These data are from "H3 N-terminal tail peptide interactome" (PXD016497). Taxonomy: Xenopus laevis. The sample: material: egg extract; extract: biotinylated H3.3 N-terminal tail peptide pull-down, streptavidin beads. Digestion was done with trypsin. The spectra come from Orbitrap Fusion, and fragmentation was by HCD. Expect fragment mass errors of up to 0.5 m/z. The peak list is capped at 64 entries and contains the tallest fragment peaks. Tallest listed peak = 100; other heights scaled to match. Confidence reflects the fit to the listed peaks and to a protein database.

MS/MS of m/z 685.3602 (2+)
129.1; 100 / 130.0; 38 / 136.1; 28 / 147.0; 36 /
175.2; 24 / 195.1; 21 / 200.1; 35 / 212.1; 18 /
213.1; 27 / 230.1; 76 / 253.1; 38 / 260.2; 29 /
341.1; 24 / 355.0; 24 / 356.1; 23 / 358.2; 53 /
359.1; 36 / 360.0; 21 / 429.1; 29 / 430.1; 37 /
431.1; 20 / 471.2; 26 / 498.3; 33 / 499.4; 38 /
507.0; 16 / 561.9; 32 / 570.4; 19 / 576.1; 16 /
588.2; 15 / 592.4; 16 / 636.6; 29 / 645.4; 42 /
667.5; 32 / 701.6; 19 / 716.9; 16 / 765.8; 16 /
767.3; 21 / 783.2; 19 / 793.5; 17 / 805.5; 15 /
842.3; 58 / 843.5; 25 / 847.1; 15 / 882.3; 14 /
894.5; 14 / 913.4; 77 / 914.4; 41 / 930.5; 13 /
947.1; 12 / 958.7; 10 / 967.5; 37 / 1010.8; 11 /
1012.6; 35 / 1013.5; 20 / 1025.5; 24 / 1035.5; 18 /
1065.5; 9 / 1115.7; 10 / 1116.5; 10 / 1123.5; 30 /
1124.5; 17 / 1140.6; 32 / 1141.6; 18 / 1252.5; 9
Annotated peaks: 147.0 = y1, 260.2 = y2, 570.4 = y4, 842.3 = y7, 913.4 = y8, 1012.6 = y9, 507.0 = y9²⁺, 1140.6 = y10, 230.1 = b2, 358.2 = b3, 129.1 = y1-H2O, 1123.5 = y10-NH3, 212.1 = b2-H2O, 213.1 = b2-NH3, 341.1 = b3-NH3, 136.1 = imm. Y, 843.5 = y7+i, 914.4 = y8+i, 1013.5 = y9+i, 1124.5 = y10-NH3+i, 1141.6 = y10+i
Peptide matches:
- TQQVAGTNYFIK | secure
Formula: C62H96N16O19 | Theoretical neutral mass: 1368.7038 Da | Mass error: +1.5 ppm | Source protein: Cystatin-B (XB22164552.S, A0A1L8H5M0) | Protein positions: 47-58 | Precursor neutral mass: 1368.706 Da